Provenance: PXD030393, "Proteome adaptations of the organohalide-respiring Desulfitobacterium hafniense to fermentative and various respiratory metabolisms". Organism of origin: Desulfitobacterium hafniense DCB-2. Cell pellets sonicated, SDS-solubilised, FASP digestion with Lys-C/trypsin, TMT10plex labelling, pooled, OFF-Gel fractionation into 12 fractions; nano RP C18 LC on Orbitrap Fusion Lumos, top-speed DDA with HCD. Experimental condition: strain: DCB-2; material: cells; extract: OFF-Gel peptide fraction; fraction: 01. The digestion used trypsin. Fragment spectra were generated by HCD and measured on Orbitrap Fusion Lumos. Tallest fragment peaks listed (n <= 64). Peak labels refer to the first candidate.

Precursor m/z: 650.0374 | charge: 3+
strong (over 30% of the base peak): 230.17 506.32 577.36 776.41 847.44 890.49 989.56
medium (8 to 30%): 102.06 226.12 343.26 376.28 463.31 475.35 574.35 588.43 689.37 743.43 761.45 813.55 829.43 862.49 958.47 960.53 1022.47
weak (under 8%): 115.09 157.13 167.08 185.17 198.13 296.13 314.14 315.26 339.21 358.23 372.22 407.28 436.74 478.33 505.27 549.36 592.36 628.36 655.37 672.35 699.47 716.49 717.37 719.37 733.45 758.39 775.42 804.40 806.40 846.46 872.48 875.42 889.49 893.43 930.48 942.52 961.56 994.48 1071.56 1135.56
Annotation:
mz,ion
376.28,y1 +K[TMT6plex]
475.35,y2 +V
588.43,y3 +L
716.49,y4 +Q
813.55,y5 +P
407.28,y5²⁺
358.23,b1 +[TMT6plex]-Q
505.27,b2 +M[Oxidation]
719.37,b4 +VD
806.40,b5 +S
893.43,b6 +S
1022.47,b7 +E
1135.56,b8 +I
699.47,y4-NH3
655.37,b4-CH4SO
829.43,b6-CH4SO
875.42,b6-H2O
958.47,b7-CH4SO
1071.56,b8-CH4SO
994.48,a7
102.06,imm E
230.17,whole tag
Candidates:
* [TMT6plex]-QM[Oxidation]VDSSEIPQLVK[TMT6plex]	0.90
PTMs: a TMT 6/10/11-plex tag on the N-terminus, oxidation on M2 and a TMT 6/10/11-plex tag on K13
Error: +7.7 ppm
Explained intensity: 25%
Bond coverage: 11 of 12
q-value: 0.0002
From protein: Penicillin-binding protein 1A (Dhaf_0235, B8G0N4)
Protein's organism: Desulfitobacterium hafniense
Measured neutral mass: 1947.090 Da
Order not shown by the fragments: V3-D4